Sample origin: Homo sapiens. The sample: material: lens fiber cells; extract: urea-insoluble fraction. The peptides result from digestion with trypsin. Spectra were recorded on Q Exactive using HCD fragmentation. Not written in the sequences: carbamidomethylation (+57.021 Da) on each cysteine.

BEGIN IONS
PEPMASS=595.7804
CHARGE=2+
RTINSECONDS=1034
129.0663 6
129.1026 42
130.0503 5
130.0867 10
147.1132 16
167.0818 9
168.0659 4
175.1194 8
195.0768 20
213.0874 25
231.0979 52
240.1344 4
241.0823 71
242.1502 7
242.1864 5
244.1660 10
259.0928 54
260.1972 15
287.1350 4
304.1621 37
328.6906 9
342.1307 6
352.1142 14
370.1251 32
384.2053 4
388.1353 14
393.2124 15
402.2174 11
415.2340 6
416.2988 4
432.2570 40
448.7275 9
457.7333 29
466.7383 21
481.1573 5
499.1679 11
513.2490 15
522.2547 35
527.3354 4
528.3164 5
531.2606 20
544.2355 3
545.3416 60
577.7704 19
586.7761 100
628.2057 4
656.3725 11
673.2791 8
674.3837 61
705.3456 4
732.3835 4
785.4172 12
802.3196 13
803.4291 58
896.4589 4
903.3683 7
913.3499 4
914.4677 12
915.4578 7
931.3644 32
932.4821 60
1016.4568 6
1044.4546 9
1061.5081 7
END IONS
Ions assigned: y1 at 147.1132, y2 at 260.1972, y8 at 1061.5081, y8++ at 531.2606, b4 at 544.2355, b5 at 673.2791, b6 at 802.3196, b7 at 931.3644, b8 at 1044.4546, y1-H2O at 129.1026, y1-NH3 at 130.0867, y2-H2O at 242.1864, y8-H2O++ at 522.2547, b7-H2O at 913.3499, a7 at 903.3683, a8 at 1016.4568, p-H2O++ at 586.7761, EEE-H2O internal at 370.1251, EEE internal at 388.1353
Candidates:
* EREEEEQ(deam)LK, probability 55%
* EEREEEQ(deam)LK, probability 45%
These differ by one swap of neighbours.